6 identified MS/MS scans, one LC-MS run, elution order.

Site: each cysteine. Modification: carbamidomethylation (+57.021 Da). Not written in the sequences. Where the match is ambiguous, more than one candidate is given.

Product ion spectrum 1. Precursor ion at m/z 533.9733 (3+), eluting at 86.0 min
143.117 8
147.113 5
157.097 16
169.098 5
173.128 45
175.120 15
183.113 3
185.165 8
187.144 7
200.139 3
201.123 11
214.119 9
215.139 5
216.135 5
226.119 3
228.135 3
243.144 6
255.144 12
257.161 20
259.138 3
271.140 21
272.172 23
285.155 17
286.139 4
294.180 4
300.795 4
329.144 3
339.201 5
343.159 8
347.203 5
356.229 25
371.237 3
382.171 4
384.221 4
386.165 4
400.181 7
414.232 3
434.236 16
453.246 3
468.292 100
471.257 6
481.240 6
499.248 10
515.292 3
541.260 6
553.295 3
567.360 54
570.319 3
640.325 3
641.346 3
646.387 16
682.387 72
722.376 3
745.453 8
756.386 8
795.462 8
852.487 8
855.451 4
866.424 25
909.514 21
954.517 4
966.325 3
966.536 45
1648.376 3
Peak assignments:
175.120	y1
347.203	y3
434.236	y4
646.387	y6
745.453	y7
216.135	b2
157.097	b3^2
414.232	b4
756.386	b7
855.451	b8
954.517	b9
259.138	y2-NH3
515.292	y5-H2O
Candidate: SKPTLNDVVIVSATR
Conf.: 90%
Source protein: Acetyl-CoA acetyltransferase, mitochondrial (Acat1, P17764)
Protein's organism: Rattus norvegicus
Order taken from the database: S1-K2, L5-D7, I10-V11, A13-T14

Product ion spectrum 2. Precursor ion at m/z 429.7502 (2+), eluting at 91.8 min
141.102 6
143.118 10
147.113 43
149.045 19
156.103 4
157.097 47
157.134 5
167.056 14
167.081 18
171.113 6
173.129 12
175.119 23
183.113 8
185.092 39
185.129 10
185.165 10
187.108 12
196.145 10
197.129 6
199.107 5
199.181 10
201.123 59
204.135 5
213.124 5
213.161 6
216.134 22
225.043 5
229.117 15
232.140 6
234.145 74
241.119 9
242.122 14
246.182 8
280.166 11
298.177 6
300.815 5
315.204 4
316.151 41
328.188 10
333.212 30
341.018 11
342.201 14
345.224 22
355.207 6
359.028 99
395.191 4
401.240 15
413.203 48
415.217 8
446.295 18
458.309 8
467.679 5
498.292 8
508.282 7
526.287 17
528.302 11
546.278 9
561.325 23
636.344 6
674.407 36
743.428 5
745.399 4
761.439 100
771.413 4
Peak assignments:
147.113	y1
234.145	y2
333.212	y3
446.295	y4
561.325	y5
674.407	y6
761.439	y7
185.092	b2
298.177	b3
413.203	b4
526.287	b5
216.134	y2-H2O
315.204	y3-H2O
743.428	y7-H2O
167.081	b2-H2O
280.166	b3-H2O
395.191	b4-H2O
157.097	a2
498.292	a5
173.129	internal SL-CO
183.113	internal SL-H2O
185.165	internal IV-CO
187.108	internal VS
201.123	internal SL
213.161	internal IV
229.117	internal LD
316.151	internal SLD
328.188	internal DIV
342.201	internal LDI
415.217	internal DIVS
Candidate: PSLDIVSK
Conf.: 99%
Source protein: Ribosome-binding protein 1 (Rrbp1, F1M853)
Protein's organism: Rattus norvegicus
Order taken from the database: none

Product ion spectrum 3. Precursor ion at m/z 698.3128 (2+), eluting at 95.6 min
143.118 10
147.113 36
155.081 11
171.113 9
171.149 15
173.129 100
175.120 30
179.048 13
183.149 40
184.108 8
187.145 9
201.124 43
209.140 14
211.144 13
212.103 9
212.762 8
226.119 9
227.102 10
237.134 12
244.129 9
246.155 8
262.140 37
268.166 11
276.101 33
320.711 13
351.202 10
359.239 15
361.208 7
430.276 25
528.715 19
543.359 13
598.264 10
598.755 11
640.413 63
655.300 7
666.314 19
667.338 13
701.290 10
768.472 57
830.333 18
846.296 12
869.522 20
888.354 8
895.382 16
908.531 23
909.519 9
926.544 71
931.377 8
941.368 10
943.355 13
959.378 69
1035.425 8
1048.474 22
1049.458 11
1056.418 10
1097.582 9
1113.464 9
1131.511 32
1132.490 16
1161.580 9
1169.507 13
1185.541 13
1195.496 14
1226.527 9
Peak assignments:
147.113	y1
262.140	y2
361.208	y3
1048.474	y9
1195.496	y10
598.264	y10^2
201.124	b2
888.354	b8
1035.425	b9
244.129	y2-H2O
1131.511	y10-CH4SO
173.129	a2
666.314	precursor-CH4SO^2
Candidate: TVM[+15.9949]GDFAQFVDK and a sodium ion in place of a proton (+21.982 Da), position not fixed by the fragments
Conf.: 90%
Source protein: Albumin (Alb, P02770)
Protein's organism: Rattus norvegicus

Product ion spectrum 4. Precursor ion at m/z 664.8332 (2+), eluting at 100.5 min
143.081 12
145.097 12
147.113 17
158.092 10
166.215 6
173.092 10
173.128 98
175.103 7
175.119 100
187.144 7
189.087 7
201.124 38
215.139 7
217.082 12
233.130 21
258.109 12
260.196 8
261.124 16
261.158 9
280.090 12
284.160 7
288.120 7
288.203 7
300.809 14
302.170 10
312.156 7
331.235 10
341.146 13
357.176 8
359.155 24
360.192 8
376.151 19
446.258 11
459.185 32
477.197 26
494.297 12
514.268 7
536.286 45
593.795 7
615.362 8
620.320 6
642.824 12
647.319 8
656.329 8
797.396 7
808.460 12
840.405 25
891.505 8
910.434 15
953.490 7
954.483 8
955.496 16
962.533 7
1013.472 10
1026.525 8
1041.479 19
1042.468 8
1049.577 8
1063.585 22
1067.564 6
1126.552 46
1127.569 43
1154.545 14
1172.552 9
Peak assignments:
175.119	y1
288.203	y2
615.362	y5
1049.577	y9
593.795	y10^2
143.081	b2
280.090	b3
910.434	b9
1041.479	b10
1154.545	b11
158.092	y1-NH3
620.320	y11-H2O^2
1013.472	a10
1126.552	a11
656.329	precursor-NH3^2
360.192	internal YPV
Candidate: AADTIGYPVMIR and a sodium ion in place of a proton (+21.982 Da), position not fixed by the fragments
Conf.: 90%
Source protein: Carbamoyl-phosphate synthase [ammonia], mitochondrial (Cps1, P07756)
Protein's organism: Rattus norvegicus

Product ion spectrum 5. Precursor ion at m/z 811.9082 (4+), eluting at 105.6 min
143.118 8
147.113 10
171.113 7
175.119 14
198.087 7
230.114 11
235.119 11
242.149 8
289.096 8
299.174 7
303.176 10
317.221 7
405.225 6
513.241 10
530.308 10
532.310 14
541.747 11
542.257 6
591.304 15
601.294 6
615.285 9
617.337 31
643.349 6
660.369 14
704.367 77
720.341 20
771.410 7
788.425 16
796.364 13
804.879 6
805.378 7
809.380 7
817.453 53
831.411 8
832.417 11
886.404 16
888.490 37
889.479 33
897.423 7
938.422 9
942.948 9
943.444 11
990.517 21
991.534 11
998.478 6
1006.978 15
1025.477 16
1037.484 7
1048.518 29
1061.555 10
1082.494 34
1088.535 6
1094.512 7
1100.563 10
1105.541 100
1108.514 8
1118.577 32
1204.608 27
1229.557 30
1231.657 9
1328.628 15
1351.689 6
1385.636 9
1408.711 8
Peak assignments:
147.113	y1
317.221	y3
532.310	y5
660.369	y6
788.425	y7
889.479	y8
990.517	y9
1061.555	y10
1118.577	y11
1231.657	y12
171.113	b2
405.225	b4
591.304	b5
1094.512	b9
804.879	b13^2
886.404	b14^2
942.948	b15^2
1006.978	b16^2
643.349	y6-NH3
771.410	y7-NH3
1100.563	y11-H2O
796.364	b13-NH3^2
998.478	b16-NH3^2
143.118	a2
230.114	internal GAT
242.149	internal IGA
805.378	b13^2+i
943.444	b15^2+i
Candidate: GLPHWPQYDQKEEYLQIGATTQQSQGLK as its M+1 isotope
Conf.: 99%
Order taken from the database: G1-L2, P3-H4, P6-D9, Q10-E13, S24-Q25, G26-L27

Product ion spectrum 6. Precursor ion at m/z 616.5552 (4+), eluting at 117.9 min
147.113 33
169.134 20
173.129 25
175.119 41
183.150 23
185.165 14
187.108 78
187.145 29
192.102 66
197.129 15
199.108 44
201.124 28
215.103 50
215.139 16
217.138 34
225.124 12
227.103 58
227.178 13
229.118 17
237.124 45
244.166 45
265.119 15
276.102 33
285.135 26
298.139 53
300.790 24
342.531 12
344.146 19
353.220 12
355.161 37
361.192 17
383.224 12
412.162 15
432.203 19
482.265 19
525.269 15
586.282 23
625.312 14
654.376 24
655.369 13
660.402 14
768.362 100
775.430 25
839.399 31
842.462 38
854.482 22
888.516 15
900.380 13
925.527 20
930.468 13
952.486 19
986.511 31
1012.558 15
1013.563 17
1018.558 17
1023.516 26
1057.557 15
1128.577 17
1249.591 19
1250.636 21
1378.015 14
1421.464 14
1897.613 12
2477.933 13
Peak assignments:
175.119	y1
768.362	y6
839.399	y7
952.486	y8
1023.516	y9
625.312	y11^2
285.135	b2
432.203	b3
586.282	b5
900.380	b8
Candidate: FHFPGPCGVTLPEALAPHETER as its M+1 isotope
Conf.: 90%
Source protein: NAD-dependent protein deacylase sirtuin-5, mitochondrial (Sirt5, Q68FX9)
Protein's organism: Rattus norvegicus
Order taken from the database: F1-H2, P4-G5, P6-G8, V9-L11, P12-E13, P17-E21

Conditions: The origin of the sample is Rattus norvegicus. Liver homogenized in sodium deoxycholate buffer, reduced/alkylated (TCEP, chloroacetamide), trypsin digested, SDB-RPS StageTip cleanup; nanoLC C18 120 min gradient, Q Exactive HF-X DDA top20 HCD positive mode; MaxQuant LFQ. The sample: strain: Sprague-Dawley; material: liver; treatment: none (standard diet alone); dose: 0 mg/kg body weight; medium: standard diet; time: 12 weeks. Proteins were proteolysed with trypsin. Ions fragmented via HCD.